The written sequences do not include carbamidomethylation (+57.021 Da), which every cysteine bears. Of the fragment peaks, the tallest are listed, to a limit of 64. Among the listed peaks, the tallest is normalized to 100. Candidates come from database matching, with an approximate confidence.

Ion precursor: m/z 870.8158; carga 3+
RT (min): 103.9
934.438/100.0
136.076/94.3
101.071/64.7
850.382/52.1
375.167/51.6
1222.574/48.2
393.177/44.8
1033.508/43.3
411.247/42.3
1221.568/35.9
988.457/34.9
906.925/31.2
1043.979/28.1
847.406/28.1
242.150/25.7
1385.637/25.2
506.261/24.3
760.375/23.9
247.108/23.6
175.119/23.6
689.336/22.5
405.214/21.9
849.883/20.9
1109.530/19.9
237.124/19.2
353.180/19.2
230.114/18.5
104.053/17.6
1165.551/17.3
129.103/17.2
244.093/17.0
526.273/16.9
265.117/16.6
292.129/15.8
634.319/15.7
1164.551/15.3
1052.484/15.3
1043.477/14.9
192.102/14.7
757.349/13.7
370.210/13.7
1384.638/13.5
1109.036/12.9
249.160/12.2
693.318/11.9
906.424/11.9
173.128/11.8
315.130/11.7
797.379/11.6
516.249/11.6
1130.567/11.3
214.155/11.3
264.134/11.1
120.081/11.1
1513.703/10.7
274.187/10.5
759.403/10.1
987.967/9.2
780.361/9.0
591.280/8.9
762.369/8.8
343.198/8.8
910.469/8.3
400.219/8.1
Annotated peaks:
101.07  imm Q
129.10  y1-H2O
173.13  a2
400.22  b4
759.40  y7
1130.57  y10
Interpretation: TVQALKQEIEVLKEEIGNAQLEK (60%) / another sequence or form (40%)
Likely co-fragmented peptide: YTQLQYIGEGAYGMVSSAYDHVR (3+, m/z 870.08): y1 175.12, b2 265.12, y2 274.19, b3 393.18, y3 411.25, b4 506.26, y4 526.27, b5 634.32, y5 689.34, y6 760.38, b6 797.38, y7 847.41, b7 910.47, y8 934.44, y9 1033.51, y10 1164.55, y11 1221.57, y12 1384.64

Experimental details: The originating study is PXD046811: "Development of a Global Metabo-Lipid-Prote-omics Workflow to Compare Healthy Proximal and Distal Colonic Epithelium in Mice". The sample was sourced from Mus musculus. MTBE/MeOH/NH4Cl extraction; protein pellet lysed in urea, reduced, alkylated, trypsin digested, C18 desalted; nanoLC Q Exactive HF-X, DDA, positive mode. Experimental condition: genotype: wild type; health: healthy. Proteins were proteolysed with trypsin. Acquisition details: instrument Q Exactive HF-X, fragmentation HCD.